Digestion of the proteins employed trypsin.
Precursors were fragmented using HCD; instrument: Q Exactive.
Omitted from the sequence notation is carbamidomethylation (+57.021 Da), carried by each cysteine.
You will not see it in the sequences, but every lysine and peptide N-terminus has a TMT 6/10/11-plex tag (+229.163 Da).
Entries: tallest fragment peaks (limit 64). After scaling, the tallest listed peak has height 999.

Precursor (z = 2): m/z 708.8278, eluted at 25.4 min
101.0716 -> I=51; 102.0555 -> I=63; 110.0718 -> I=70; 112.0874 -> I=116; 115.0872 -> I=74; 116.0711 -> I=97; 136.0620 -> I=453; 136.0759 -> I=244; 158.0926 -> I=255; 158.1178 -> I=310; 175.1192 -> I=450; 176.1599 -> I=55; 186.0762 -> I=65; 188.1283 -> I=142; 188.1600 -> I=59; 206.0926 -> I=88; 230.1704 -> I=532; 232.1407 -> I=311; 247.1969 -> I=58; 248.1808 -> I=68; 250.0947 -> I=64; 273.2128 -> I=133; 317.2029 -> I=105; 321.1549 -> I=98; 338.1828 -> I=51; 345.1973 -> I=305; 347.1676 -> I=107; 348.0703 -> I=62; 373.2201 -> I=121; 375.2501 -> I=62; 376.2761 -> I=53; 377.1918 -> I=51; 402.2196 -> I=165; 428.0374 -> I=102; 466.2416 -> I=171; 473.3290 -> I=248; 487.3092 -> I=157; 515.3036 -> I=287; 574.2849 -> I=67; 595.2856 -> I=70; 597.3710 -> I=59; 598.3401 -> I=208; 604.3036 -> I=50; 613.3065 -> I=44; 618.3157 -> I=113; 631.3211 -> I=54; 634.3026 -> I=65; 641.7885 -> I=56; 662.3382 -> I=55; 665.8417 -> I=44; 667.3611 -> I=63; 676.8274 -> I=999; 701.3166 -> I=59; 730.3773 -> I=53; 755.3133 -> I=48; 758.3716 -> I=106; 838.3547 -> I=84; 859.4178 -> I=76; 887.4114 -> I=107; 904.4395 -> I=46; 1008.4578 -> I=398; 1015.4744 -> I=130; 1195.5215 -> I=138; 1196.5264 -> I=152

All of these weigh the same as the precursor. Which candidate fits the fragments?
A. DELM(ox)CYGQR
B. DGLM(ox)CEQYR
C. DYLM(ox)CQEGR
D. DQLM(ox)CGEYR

The answer is B.

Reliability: 99%
Interpreted peaks: 101.0716 imm Q; 102.0555 imm E; 112.0874 imm R-NH3; 136.0759 imm Y; 158.0926 y1-NH3; 175.1192 y1; 230.1704 whole tag; 317.2029 a1; 321.1549 y2-NH3; 338.1828 y2; 345.1973 b1; 402.2196 b2; 466.2416 y3; 487.3092 a3; 515.3036 b3; 595.2856 y4; 598.3401 b4-CH4SO; 662.3382 b4; 676.8274 prec-CH4SO++; 755.3133 y5; 758.3716 b5-CH4SO; 838.3547 y6-CH4SO; 887.4114 b6-CH4SO; 1008.4578 y8-CH4SO; 1015.4744 b7-CH4SO